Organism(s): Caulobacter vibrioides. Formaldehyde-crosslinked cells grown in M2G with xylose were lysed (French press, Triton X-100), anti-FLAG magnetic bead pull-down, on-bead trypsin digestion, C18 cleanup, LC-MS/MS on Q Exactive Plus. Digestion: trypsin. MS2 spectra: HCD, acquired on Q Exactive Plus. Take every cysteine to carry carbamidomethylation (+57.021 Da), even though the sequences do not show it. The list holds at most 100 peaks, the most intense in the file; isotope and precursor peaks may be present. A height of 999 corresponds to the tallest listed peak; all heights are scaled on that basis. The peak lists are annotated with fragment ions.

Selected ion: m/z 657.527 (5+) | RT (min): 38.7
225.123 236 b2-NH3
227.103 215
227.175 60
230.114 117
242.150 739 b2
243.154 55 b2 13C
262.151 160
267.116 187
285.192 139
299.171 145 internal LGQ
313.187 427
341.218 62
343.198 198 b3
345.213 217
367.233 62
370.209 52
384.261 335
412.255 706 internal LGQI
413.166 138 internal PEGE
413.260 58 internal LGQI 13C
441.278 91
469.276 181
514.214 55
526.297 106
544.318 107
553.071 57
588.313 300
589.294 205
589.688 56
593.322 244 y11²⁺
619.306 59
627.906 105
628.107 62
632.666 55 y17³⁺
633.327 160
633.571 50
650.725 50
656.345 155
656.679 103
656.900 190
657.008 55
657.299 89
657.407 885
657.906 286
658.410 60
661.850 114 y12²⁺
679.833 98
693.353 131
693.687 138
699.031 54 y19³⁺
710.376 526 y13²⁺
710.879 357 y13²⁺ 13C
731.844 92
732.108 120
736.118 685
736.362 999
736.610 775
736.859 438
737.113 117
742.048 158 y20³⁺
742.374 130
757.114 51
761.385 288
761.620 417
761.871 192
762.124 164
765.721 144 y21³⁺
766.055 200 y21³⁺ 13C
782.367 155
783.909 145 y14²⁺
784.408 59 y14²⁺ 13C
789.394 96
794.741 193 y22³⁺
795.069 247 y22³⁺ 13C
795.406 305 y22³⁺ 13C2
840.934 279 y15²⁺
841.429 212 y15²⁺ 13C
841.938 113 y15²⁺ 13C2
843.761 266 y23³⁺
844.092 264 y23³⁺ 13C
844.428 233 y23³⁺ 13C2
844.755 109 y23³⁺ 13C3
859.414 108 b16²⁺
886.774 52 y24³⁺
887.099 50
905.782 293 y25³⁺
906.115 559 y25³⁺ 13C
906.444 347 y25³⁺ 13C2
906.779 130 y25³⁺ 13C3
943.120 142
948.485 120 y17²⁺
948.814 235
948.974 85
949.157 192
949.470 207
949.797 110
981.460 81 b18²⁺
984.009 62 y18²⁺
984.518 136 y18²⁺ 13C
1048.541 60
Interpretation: IQTPEGEFSAEQASKNFPHGLGQISRPSDR
Est. probability: 99%
Runners-up: nothing close
Mods: none; Formula: C141H219N43O48; Calculated monoisotopic mass: 3282.6018 Da; Intensity explained: 42%; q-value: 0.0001; From protein: beta-glucosidase (CCNA_03149, A0A0H3CBJ4); Organism: Caulobacter vibrioides; Order taken from the database: I1-Q2, P4-E5, S14-K15, G20-R30